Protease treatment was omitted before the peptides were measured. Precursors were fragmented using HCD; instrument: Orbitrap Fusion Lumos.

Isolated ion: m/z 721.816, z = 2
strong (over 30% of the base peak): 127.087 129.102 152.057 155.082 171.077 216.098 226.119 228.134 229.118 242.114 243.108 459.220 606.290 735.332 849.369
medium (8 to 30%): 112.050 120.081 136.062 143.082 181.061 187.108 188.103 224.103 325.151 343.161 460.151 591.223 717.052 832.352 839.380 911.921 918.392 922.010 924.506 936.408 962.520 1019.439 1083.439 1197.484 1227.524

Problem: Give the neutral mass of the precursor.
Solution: Neutral mass: 1441.617 Da; formula: (m/z − 1.00728) × 2.

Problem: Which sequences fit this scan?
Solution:
1. SQKDFENSM[+15.9949]NQV (0.99)

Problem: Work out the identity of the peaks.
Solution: 216.098 -> b2+; 735.332 -> b6+; 229.118 -> y2-NH3+; 459.220 -> b4+; 606.290 -> b5+; 849.369 -> b7+; 228.134 -> y2-H2O+; 1197.484 -> b10+; 1227.524 -> y10+; 1083.439 -> b9+; 1019.439 -> b9-CH4SO+; 188.103 -> a2+; 936.408 -> b8+; 120.081 -> immonium F; 832.352 -> b7-NH3+; 918.392 -> b8-H2O+; 343.161 -> y3-NH3+

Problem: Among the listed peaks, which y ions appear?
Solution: y10.

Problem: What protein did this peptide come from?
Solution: Enoyl-CoA delta isomerase 2 (ECI2, O75521), residues 39 to 50.

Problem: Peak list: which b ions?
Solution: b2, b4, b5, b6, b7, b8, b9 and b10.